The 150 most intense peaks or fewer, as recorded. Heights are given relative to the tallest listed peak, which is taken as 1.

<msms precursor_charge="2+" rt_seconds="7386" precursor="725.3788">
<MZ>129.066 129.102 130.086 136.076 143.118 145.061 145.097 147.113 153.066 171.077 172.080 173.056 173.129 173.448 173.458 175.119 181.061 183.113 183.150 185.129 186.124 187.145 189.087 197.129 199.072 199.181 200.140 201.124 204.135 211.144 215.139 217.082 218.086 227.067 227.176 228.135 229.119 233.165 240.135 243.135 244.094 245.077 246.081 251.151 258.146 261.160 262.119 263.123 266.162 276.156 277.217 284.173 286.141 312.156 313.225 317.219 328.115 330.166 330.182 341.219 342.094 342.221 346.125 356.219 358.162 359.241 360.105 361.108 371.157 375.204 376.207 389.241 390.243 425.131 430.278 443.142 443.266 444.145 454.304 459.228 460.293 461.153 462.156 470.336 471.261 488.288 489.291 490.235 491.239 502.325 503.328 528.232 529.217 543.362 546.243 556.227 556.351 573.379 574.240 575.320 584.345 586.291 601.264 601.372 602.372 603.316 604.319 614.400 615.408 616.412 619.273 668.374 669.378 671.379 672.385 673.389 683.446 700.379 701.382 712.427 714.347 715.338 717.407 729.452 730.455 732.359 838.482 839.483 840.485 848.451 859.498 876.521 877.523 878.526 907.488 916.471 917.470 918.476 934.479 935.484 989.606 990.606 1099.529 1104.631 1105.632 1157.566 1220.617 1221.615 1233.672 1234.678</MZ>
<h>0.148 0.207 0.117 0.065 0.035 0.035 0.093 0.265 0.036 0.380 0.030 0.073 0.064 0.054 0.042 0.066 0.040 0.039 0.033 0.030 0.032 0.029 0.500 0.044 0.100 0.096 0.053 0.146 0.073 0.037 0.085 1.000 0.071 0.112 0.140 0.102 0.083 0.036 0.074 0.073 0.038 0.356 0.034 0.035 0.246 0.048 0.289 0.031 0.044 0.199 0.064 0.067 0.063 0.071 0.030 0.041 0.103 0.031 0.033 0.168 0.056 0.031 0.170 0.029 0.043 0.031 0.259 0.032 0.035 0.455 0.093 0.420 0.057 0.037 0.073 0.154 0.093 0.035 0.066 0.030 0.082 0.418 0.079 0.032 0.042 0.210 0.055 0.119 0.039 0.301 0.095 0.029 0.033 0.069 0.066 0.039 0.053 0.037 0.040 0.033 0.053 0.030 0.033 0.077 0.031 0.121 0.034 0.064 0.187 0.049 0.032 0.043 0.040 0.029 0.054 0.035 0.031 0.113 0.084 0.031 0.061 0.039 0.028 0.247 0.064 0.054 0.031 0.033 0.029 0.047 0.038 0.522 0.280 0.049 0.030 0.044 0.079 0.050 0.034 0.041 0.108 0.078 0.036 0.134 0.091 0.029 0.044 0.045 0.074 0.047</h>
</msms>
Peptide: TDEDIFNLLLEK - toss-up, 50%; TDEDIFNILLEK - toss-up, 50%
I/L variants: identical fragment masses.
Measured neutral mass: 1448.743 Da
Matched peaks for the leading candidate:
mz,ion
129.102,y1-H2O
130.086,y1-NH3
147.113,y1
189.087,a2
199.072,b2-H2O
199.181,internal-LL-CO
200.140,internal-NL-CO
201.124,internal-DI-CO
215.139,internal-LE-CO
217.082,b2
218.086,b2 iso1
227.067,internal-DE-H2O
227.176,internal-LL
228.135,internal-NL
229.119,internal-DI
233.165,internal-IF-CO
243.135,internal-LE
245.077,internal-DE
246.081,internal-DE iso1
258.146,y2-H2O
261.160,internal-IF
262.119,internal-FN
263.123,internal-FN iso1
276.156,y2
328.115,b3-H2O
341.219,internal-NLL
342.094,internal-DED-H2O
342.221,internal-NLL iso1
346.125,b3
356.219,internal-LLE
358.162,internal-EDI
360.105,internal-DED
361.108,internal-DED iso1
375.204,internal-IFN
376.207,internal-IFN iso1
389.241,y3
390.243,y3 iso1
443.142,b4-H2O
444.145,b4-H2O iso1
454.304,internal-NLLL
461.153,b4
462.156,b4 iso1
488.288,internal-IFNL
489.291,internal-IFNL iso1
502.325,y4
503.328,y4 iso1
546.243,a5
556.227,b5-H2O
574.240,b5
615.408,y5
616.412,y5 iso1
712.427,y6-NH3
729.452,y6
730.455,y6 iso1
859.498,y7-NH3
876.521,y7
877.523,y7 iso1
878.526,y7 iso2
989.606,y8
990.606,y8 iso1
1104.631,y9
1105.632,y9 iso1
1157.566,b10-NH3
1233.672,y10
1234.678,y10 iso1

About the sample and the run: Taxon: Fusobacterium nucleatum subsp. nucleatum ATCC 23726. Digestion was done with trypsin. Setup: Orbitrap Fusion, HCD.